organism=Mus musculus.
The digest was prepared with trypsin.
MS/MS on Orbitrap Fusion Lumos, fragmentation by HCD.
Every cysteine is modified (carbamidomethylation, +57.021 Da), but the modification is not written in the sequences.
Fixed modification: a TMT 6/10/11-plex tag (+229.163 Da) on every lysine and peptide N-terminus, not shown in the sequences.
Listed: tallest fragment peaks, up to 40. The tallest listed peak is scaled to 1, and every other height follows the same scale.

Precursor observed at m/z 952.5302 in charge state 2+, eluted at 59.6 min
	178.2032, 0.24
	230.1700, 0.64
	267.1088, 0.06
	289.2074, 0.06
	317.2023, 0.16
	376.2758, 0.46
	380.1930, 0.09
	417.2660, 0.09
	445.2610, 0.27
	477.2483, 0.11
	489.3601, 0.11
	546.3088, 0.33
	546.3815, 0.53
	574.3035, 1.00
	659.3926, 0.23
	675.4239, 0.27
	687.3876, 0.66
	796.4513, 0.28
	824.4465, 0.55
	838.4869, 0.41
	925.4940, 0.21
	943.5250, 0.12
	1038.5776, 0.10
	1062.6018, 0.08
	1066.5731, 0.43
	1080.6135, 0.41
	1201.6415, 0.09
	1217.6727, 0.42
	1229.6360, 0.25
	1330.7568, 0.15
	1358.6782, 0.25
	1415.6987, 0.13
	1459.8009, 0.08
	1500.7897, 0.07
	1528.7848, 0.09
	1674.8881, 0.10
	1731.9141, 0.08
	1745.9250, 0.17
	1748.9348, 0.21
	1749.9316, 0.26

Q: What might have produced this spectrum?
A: SQELHELYEGLK (prob. 99%)

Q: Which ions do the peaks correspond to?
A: whole tag (230.17) | internal HE (267.11) | a1 (289.21) | b1 (317.20) | y1 (376.28) | internal ELH (380.19) | a2 (417.27) | b2 (445.26) | b6 2+ (477.25) | y2 (489.36) | a3 (546.31) | y3 (546.38) | b3 (574.30) | a4 (659.39) | y4 (675.42) | b4 (687.39) | a5 (796.45) | b5 (824.45) | y5 (838.49) | parent-H2O 2+ (943.53) | a7 (1038.58) | y7-H2O (1062.60) | b7 (1066.57) | y7 (1080.61) | a8 (1201.64) | y8 (1217.67) | b8 (1229.64) | y9 (1330.76) | b9 (1358.68) | b10 (1415.70) | y10 (1459.80) | a11 (1500.79) | b11 (1528.78)

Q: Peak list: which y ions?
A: y1, y2, y3, y4, y5, y7, y8, y9 and y10.